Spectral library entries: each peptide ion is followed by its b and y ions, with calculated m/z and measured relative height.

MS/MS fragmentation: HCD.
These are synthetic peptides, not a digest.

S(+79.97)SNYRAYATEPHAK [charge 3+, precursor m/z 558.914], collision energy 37
147.11 / 11 (y1)
218.15 / 21 (y2)
226.63 / 5 (y4²⁺)
255.04 / 1 (b2)
341.68 / 3 (y6²⁺)
355.21 / 22 (y3)
377.20 / 1 (y7²⁺)
452.26 / 100 (y4)
572.30 / 6 (y10²⁺)
581.30 / 10 (y5)
653.83 / 43 (y11²⁺)
682.35 / 35 (y6)
710.85 / 17 (y12²⁺)
753.39 / 24 (y7)
754.37 / 15 (y13²⁺)
759.28 / 3 (b6)
916.45 / 4 (y8)
987.49 / 4 (y9)
993.38 / 1 (b8)

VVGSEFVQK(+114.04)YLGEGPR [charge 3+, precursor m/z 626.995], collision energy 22
199.14 / 17 (b2)
256.17 / 2 (b3)
329.19 / 3 (y3)
458.24 / 1 (y4)
472.24 / 1 (b5)
515.26 / 16 (y5)
517.27 / 3 (y8²⁺)
581.30 / 3 (y9²⁺)
619.31 / 3 (b6)
628.34 / 7 (y6)
630.84 / 2 (y10²⁺)
682.86 / 2 (b11²⁺)
704.37 / 5 (y11²⁺)
718.38 / 2 (b7)
768.89 / 3 (y12²⁺)
791.40 / 6 (y7)
812.41 / 4 (y13²⁺)
840.92 / 100 (y14²⁺)
846.44 / 1 (b8)
890.45 / 14 (y15²⁺)
1033.54 / 2 (y8)
1161.60 / 3 (y9)

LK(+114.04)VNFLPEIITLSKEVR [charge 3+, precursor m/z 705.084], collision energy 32
175.12 / 17 (y1)
356.23 / 30 (b2)
403.23 / 7 (y3)
415.25 / 5 (b6²⁺)
416.75 / 7 (y7²⁺)
455.30 / 17 (b3)
473.29 / 11 (y8²⁺)
528.30 / 13 (b8²⁺)
531.32 / 9 (y4)
569.34 / 5 (b4)
618.36 / 35 (y5)
642.88 / 80 (y11²⁺)
699.42 / 18 (y12²⁺)
716.41 / 26 (b5)
731.44 / 29 (y6)
829.49 / 33 (b6)
829.98 / 18 (y14²⁺)
832.49 / 78 (y7)
879.51 / 32 (y15²⁺)
945.57 / 47 (y8)
1055.59 / 31 (b8)
1058.66 / 18 (y9)
1187.70 / 8 (y10)
1284.75 / 100 (y11)